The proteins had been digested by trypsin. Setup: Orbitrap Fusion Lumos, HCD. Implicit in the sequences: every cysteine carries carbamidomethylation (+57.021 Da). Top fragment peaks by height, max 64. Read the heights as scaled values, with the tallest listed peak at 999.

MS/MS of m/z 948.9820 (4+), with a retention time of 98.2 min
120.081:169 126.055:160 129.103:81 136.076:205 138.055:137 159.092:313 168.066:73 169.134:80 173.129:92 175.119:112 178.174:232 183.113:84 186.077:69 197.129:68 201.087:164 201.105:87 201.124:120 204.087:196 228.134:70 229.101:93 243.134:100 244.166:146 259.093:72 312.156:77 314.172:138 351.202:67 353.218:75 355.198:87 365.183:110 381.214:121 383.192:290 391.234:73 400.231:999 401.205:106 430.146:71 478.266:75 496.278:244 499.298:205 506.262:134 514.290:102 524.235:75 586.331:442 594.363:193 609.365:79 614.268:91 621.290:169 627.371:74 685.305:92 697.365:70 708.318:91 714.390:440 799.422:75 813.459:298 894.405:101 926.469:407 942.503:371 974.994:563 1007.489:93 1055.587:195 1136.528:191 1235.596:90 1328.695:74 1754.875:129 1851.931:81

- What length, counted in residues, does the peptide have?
  The peptide has 36 residues.

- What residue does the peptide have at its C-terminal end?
  The residue is arginine (R).

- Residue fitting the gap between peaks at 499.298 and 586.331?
  Measured gap 87.033 versus residue mass 87.032: a match to serine (S).

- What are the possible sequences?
  EALSIIGDINTTTVSTPMPPPVDDSWLQ[Deamidated]VQSVPAGR
Posterior probability: 0.99
Runners-up: -

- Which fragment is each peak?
  - 159.092: imm(W)
- 169.134: int(PV-CO)
- 173.129: int(LS-CO)
- 175.119: y(1)+
- 183.113: int(LS-H2O)
- 197.129: int(PV)
- 201.087: b(2)+
- 201.105: int(PM-CO)
- 201.124: int(LS)
- 228.134: int(IN)
- 229.101: int(PM)
- 243.134: int(LQ[Deamidated])
- 312.156: int(PVD)
- 314.172: b(3)+
- 355.198: int(SVPA)
- 383.192: b(4)-H2O+
- 391.234: int(PPPV)
- 400.231: y(4)+
- 401.205: b(4)+
- 496.278: b(5)-H2O+
- 499.298: y(5)+
- 506.262: int(PPPVD)
- 514.290: b(5)+
- 524.235: int(PPVDD)
- 586.331: y(6)+
- 609.365: b(6)-H2O+
- 621.290: int(PPPVDD)
- 627.371: b(6)+
- 697.365: y(7)-NH3+
- 714.390: y(7)+
- 799.422: b(8)+
- 813.459: y(8)+
- 926.469: y(17)++
- 942.503: y(9)+
- 974.994: y(18)++
- 1055.587: y(10)+
- 1328.695: y(12)+
- 1754.875: y(16)+
- 1851.931: y(17)+

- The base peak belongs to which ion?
  The peak at m/z 400.231 is y(4)+: the last 4 residues (PAGR), charge 1+.

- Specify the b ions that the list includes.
  b2, b3, b4, b5, b6 and b8.